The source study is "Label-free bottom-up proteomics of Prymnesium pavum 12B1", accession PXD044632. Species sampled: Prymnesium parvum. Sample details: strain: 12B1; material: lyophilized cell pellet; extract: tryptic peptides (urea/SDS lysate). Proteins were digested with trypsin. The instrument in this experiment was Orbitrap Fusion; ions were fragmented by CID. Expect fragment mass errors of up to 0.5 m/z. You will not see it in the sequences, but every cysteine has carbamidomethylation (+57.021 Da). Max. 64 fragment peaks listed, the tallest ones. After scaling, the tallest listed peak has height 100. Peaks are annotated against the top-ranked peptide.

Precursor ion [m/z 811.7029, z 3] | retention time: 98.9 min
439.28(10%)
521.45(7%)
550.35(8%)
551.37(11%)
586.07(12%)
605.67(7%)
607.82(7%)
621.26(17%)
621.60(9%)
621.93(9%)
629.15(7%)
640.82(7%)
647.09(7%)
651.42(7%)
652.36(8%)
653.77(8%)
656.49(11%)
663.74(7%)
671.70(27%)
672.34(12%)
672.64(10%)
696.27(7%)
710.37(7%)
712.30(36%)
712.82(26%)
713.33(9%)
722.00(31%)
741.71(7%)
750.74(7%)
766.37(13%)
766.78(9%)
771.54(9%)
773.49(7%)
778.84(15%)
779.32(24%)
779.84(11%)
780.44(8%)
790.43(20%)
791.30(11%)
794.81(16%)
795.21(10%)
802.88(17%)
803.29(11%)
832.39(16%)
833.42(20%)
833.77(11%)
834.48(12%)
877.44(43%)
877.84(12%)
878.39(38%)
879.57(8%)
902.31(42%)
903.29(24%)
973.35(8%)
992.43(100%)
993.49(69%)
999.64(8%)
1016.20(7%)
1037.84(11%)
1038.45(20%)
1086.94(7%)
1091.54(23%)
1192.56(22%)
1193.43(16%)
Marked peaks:
y8: 992.43
y8 isotope: 993.49
y7: 877.44
b8: 902.31
b13-H2O(2+): 712.30
b12(2+): 671.70
b8 isotope: 903.29
b14(2+): 779.32
y9: 1091.54
y10: 1192.56
b11(2+): 621.26
y14(2+): 832.39
y10 isotope: 1193.43
y13(2+): 766.37
y7(2+): 439.28
y4: 550.35
y11(2+): 653.77
y20(3+): 773.49
b18(2+): 1016.20
y5: 651.42
Best hit: DM(ox)VHNSAMPEITVDPETFEVR
Probability: 80%
Other candidates: DMVHNSAM(ox)PEITVDPETFEVR (confidence 15%)
The doubt is over which residue is modified.
Source protein: Urease (AB1Y20_023302, A0AB34JCS5)
Protein positions: 789-809
Organism: Prymnesium parvum